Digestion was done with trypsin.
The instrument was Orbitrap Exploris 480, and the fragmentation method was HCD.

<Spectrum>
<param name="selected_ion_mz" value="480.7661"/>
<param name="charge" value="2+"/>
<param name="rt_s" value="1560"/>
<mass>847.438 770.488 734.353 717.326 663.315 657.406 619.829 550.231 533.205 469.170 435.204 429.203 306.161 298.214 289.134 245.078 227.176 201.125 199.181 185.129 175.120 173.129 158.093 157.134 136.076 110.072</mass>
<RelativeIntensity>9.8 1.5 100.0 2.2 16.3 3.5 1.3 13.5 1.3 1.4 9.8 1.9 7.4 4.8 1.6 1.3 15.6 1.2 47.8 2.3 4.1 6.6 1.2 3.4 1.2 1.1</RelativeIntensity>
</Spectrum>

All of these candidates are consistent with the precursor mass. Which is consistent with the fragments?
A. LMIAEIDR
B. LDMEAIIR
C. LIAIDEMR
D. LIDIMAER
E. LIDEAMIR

C. Matched b and y fragment ions: 2 for A, 2 for B, 9 for C, 4 for D and 4 for E.

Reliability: very high
Interpreted peaks:
734.35  y6
199.18  a2
663.32  y5
227.18  b2
550.23  y4
847.44  y7
435.20  y3
306.16  y2
298.21  b3
175.12  y1
157.13  internal-IA-CO
185.13  internal-IA
717.33  y6-NH3
429.20  internal-AIDE
289.13  y2-NH3
533.21  y4-NH3
245.08  internal-DE
158.09  y1-NH3